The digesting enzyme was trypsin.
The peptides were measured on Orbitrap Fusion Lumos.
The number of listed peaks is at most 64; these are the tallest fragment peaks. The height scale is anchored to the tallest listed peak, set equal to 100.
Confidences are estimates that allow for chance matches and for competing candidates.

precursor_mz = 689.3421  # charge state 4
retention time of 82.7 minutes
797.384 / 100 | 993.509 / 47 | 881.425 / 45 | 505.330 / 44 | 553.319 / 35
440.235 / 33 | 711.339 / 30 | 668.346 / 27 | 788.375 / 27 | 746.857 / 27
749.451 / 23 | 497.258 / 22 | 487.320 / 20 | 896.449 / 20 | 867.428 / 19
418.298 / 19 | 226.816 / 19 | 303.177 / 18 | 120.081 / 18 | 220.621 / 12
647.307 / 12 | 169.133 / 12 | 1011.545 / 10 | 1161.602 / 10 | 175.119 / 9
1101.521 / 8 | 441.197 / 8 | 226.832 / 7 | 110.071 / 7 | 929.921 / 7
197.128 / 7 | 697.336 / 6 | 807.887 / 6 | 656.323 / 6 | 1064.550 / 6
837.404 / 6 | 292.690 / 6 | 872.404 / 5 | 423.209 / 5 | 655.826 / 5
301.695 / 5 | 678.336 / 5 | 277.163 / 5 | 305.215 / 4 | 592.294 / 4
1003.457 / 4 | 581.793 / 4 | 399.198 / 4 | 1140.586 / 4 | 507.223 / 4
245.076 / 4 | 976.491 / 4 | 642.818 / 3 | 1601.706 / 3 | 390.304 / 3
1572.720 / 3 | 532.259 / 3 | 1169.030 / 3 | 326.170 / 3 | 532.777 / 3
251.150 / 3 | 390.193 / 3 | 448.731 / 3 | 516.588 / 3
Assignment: unidentified
Observed mass: 2753.339 Da